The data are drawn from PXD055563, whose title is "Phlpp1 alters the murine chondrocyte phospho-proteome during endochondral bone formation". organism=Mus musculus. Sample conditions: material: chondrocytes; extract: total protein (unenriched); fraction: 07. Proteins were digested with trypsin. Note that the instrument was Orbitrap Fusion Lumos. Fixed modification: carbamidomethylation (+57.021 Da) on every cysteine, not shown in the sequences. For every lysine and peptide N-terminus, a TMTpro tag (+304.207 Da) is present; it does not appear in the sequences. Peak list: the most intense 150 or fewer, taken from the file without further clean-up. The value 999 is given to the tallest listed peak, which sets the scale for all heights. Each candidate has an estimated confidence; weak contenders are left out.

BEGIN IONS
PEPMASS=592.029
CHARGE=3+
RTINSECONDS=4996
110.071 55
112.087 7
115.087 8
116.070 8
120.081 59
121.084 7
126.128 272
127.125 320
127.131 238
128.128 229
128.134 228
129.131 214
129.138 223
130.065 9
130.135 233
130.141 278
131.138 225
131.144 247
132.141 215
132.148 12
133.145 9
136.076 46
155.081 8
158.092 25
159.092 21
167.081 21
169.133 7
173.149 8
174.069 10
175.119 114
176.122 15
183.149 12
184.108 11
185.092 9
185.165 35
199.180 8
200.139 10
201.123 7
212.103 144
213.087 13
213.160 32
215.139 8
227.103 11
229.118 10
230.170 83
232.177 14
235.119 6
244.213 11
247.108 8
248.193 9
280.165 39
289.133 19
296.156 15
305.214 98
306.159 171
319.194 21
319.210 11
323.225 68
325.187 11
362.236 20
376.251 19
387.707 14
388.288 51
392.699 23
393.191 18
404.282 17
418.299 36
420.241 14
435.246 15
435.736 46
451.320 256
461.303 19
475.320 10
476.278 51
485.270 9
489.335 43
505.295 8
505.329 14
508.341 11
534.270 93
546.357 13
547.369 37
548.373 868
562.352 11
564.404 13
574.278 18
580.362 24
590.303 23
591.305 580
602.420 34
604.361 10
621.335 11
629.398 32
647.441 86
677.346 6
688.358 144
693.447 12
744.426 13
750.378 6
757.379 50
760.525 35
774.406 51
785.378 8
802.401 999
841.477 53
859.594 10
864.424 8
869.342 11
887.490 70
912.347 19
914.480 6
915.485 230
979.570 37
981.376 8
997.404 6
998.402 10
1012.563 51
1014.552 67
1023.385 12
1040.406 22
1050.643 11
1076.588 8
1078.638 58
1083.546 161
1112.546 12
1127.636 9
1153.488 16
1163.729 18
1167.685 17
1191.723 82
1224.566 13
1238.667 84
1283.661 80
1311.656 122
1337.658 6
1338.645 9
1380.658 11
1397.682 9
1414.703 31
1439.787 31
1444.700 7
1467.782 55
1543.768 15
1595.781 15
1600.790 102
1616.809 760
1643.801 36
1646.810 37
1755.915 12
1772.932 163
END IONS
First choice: GNDPNIVIVPK - 99%
Modifications: only the fixed ones
Elemental formula: C68[13C]14H138N16[15N]4O22
Bond coverage: 9 of 10
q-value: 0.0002
Species: Mus musculus
Measured neutral mass: 1773.065 Da
Residues whose order the peaks leave open: D3-P4
Identified fragments: 451.32: y1 +K, 548.37: y2 +P, 647.44: y3 +V, 760.53: y4 +I, 859.59: y5 +V, 362.24: b1 +G, 476.28: b2 +N, 688.36: b4 +DP, 802.40: b5 +N, 915.49: b6 +I, 1014.55: b7 +V, 1127.64: b8 +I, 574.28: b3-NH3, 785.38: b5-NH3, 774.41: a5, 887.49: a6, 184.11: internal PN-CO, 185.09: internal DP-CO, 185.17: internal IV-CO, 212.10: internal PN, 213.09: internal DP, 213.16: internal IV, 325.19: internal PNI, 305.21: cleaved tag, 126.13: reporter ion, 127.13: reporter ion, 127.13: reporter ion, 128.13: reporter ion, 128.13: reporter ion, 129.13: reporter ion, 129.14: reporter ion, 130.14: reporter ion, 130.14: reporter ion, 131.14: reporter ion, 131.14: reporter ion, 132.14: reporter ion, 132.15: reporter ion, 133.15: reporter ion